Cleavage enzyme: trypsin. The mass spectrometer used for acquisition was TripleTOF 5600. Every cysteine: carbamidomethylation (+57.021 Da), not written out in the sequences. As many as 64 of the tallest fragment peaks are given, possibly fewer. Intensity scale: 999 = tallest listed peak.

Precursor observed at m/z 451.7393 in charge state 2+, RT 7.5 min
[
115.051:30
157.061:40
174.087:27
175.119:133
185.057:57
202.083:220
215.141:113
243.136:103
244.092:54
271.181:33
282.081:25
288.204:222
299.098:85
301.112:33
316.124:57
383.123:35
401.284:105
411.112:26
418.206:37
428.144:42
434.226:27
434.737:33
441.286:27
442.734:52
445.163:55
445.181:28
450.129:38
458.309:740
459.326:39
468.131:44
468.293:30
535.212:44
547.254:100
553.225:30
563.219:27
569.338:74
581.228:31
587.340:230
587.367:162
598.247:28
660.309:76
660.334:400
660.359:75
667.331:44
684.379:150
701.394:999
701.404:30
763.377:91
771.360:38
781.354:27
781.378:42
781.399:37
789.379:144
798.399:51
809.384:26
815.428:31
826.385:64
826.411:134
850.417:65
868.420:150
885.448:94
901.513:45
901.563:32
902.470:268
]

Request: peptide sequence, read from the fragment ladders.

The 2+ precursor at m/z 451.7393 corresponds to a neutral mass of 901.464 Da.

y series from the C-terminal end, starting value H2O + H+ (19.018):
y1 175.119: +156.101 = R
y2 288.204: +113.085 = L/I
y3 401.284: +113.080 = L/I
y4 458.309: +57.025 = G
y5 587.340: +129.031 = E
y6 701.394: +114.054 = N
y7 815.428: +114.034 = N
How far from the last y ion to MH+? 87.04 = S

b ions, from the N-terminus, starting at a proton (1.007):
b2 202.083: +201.076 = a gap that fits N + S (order open)
b3 316.124: +114.041 = N
b4 445.163: +129.039 = E

The match is SNNEGLLR (calculated mass 901.462 Da). Telling L from I takes more than these masses.

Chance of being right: 0.99
Ion assignments:
m/z 175.119: y1
m/z 288.204: y2
m/z 401.284: y3
m/z 458.309: y4
m/z 587.340: y5
m/z 701.394: y6
m/z 815.428: y7
m/z 202.083: b2
m/z 316.124: b3
m/z 445.163: b4
m/z 271.181: y2-NH3
m/z 441.286: y4-NH3
m/z 569.338: y5-H2O
m/z 684.379: y6-NH3
m/z 798.399: y7-NH3
m/z 185.057: b2-NH3
m/z 299.098: b3-NH3
m/z 428.144: b4-NH3
m/z 598.247: b6-NH3
m/z 174.087: a2
m/z 442.734: precursor-H2O^2
m/z 902.470: precursor
m/z 244.092: NE internal
m/z 301.112: NEG internal